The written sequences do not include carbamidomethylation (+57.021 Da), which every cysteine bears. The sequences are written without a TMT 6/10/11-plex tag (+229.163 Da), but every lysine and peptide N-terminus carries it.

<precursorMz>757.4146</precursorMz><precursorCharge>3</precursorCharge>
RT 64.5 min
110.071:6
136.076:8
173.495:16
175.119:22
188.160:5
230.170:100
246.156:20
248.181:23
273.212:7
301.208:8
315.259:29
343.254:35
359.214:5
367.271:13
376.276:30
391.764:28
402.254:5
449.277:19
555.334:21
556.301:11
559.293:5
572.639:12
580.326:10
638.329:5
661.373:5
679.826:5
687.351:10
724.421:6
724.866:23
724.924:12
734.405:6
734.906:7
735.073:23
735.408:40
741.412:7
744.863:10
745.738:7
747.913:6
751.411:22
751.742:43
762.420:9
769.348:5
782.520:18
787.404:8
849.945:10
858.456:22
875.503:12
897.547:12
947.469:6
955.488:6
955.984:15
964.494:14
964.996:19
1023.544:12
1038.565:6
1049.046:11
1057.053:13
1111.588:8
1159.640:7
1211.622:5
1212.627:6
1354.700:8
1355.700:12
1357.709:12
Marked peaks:
376.276  y1 +K
782.520  y4 +IHR
391.764  y4²⁺
897.547  y5 +D
449.277  y5²⁺
1159.640  y7 +FD
580.326  y7²⁺
858.456  y12²⁺
572.639  y12³⁺
964.494  y14²⁺ +PD
343.254  b1 +I
555.334  b3 +PD
1111.588  b8
556.301  b8²⁺
687.351  b10²⁺ +FD
744.863  b11²⁺ +D
849.945  y12-NH3²⁺
955.488  y14-H2O²⁺
955.984  y14-NH3²⁺
315.259  a1
751.411  precursor-H2O³⁺
751.742  precursor-NH3³⁺
110.071  Imm-H
230.170  tag ion
964.996  y14²⁺ iso1
Top hit: IPDGERVDFDDIHRK - firm, 99%
Chemical formula: C94[13C]8H162N26[15N]2O30 | Monoisotopic mass: 2269.2221 Da | Error: -0.0 ppm | Matched intensity: 55% | Source protein: Troponin T, cardiac muscle (Tnnt2, H8WGD3) | Protein positions: 89-103 | Taxon: Sus scrofa | Order not shown by the fragments: P2-D3, G4-D8, F9-D10, I12-R14
Looks chimeric with: ATSTATLYVEAR (2+, m/z 756.42): y1 175.119, y2 246.156, b2 402.254, b5 661.373, b6 762.420, b7 875.503, y9 1023.544, b8 1038.565, y11 1211.622

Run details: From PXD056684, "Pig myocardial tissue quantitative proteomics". Sampled organism(s): Sus scrofa domesticus. Recorded for this sample: strain: Large White; material: myocardial tissue. Digestion protease: trypsin. MS2 spectra: HCD, acquired on Orbitrap Fusion.